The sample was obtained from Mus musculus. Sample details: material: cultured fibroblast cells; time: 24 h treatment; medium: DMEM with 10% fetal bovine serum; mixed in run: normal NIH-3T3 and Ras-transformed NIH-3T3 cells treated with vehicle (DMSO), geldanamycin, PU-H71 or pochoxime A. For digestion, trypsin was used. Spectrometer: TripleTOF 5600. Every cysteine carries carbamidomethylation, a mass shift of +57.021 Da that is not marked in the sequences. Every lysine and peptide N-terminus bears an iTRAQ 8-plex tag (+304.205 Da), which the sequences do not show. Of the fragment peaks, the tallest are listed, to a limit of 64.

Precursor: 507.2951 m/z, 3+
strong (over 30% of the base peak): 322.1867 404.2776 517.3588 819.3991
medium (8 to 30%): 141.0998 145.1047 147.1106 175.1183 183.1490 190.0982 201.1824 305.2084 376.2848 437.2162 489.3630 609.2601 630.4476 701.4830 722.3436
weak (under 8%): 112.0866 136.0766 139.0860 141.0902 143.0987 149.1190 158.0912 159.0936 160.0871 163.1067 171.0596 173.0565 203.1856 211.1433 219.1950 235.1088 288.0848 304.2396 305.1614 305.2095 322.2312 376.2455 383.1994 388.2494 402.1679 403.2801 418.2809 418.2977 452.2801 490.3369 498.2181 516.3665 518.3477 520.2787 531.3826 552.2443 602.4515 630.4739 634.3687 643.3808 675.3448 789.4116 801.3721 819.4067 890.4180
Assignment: VLLAPLGDDFR
Posterior probability: 99%
Modifications: only the fixed ones | Formula: C63[13C]7H114N17[15N]O19 | Monoisotopic mass: 1518.8713 Da | Precursor error: -5.1 ppm | Matched intensity: 67% | Backbone bonds with an ion: 10 of 10 | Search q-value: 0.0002 | Protein match: Alpha-mannosidase 2 (Man2a1, P27046) | Organism: Mus musculus | Observed mass: 1518.863 Da | Order not shown by the fragments: none
Matched peaks: 112.09 imm(R-NH3); 158.09 y1-NH3; 173.06 GD internal; 175.12 y1; 183.15 PL-CO internal; 211.14 PL internal; 305.16 y2-NH3; 305.21 tag ion; 322.19 y2; 376.28 a1; 404.28 b1; 437.22 y3; 489.36 a2; 498.22 PLGDD internal; 517.36 b2; 552.24 y4; 602.45 a3; 609.26 y5; 630.45 b3; 701.48 b4; 722.34 y6; 819.40 y7